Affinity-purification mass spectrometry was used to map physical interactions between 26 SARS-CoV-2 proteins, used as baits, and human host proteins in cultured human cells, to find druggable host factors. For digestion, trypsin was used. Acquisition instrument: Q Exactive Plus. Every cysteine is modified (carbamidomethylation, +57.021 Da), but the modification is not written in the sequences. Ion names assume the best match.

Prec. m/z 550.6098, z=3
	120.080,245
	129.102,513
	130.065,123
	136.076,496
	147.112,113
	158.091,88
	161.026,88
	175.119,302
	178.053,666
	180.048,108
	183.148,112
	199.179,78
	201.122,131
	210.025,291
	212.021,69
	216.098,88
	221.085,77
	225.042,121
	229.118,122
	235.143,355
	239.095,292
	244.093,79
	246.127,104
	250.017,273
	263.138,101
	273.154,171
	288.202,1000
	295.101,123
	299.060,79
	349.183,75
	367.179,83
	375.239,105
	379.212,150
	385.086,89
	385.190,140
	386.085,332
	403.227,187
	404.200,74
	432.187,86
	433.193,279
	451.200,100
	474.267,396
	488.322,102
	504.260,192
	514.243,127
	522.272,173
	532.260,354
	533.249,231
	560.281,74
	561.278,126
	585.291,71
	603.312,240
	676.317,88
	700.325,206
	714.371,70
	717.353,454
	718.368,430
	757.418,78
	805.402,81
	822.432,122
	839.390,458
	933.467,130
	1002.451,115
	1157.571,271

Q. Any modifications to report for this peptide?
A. None to report.

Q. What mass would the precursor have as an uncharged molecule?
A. 1648.808 Da, found by subtracting 1.00728 from the m/z and multiplying the difference by 3.

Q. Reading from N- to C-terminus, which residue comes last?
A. Arginine, i.e. R.

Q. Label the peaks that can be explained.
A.
175.119: y1
288.202: y2
403.227: y3
474.267: y4
603.312: y5
717.353: y6
375.239: b3
488.322: b4
718.368: b6
805.402: b7
933.467: b8
158.091: y1-NH3
585.291: y5-H2O
700.325: y6-NH3
120.080: imm(F)

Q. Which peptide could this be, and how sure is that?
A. KVFLDDSQNEADIR
Conf.: almost certain, 99%

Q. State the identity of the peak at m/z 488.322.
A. The ion b4 accounts for m/z 488.322: the first 4 residues (KVFL), charge 1+.

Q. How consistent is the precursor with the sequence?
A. The deviation from the calculated m/z of 550.6092 is +1.2 ppm.